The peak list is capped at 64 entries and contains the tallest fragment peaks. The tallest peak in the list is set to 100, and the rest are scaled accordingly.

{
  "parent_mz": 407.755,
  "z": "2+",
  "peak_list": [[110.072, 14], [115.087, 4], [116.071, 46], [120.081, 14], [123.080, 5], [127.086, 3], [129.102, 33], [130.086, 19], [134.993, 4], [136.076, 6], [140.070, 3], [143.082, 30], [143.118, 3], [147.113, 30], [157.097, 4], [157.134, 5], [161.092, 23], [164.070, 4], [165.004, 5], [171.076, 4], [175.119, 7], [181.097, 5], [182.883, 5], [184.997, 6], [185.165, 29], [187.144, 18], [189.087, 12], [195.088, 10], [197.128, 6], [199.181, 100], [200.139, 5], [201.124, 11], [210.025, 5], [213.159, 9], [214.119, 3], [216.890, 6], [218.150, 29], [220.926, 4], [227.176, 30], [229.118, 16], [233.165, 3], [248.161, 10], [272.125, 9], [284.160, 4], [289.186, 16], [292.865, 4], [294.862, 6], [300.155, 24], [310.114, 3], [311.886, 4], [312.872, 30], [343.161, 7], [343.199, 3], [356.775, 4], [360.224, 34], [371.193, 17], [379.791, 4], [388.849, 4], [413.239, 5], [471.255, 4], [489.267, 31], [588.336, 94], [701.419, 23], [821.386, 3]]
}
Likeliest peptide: LLVEAAAK (prob. 99%)
Mods: none; Molecular formula: C37H67N9O11; Calculated mass: 813.4960 Da; Matched intensity: 67%; Taxon: Synechococcus elongatus
Annotation:
147.11  y1+
218.15  y2+
289.19  y3+
360.22  y4+
489.27  y5+
588.34  y6+
701.42  y7+
227.18  b2+
129.10  y1-H2O+
130.09  y1-NH3+
200.14  y2-H2O+
201.12  y2-NH3+
343.20  y4-NH3+
471.26  y5-H2O+
199.18  a2+
115.09  int AA-CO
143.08  int AA
185.17  int LV-CO
213.16  int LV
214.12  int AAA
229.12  int VE
272.13  int EAA
300.16  int VEA
343.16  int EAAA
371.19  int VEAA
413.24  int LVEA

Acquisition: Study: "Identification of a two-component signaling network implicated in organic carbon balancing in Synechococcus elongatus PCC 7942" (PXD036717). Organism: Synechococcus elongatus PCC 7942 = FACHB-805. Sample conditions: strain: PCC 7942; material: cells; genotype: sucrose export strain (CscB-SPS); extract: streptavidin-enriched biotinylated proteins; comparison: ManS-APEX2 bait versus parent strain without fusion. Protein cleavage by trypsin. Data were collected on Q Exactive. Fragment peaks have been charge-reduced to 1+ wherever their charge could be determined.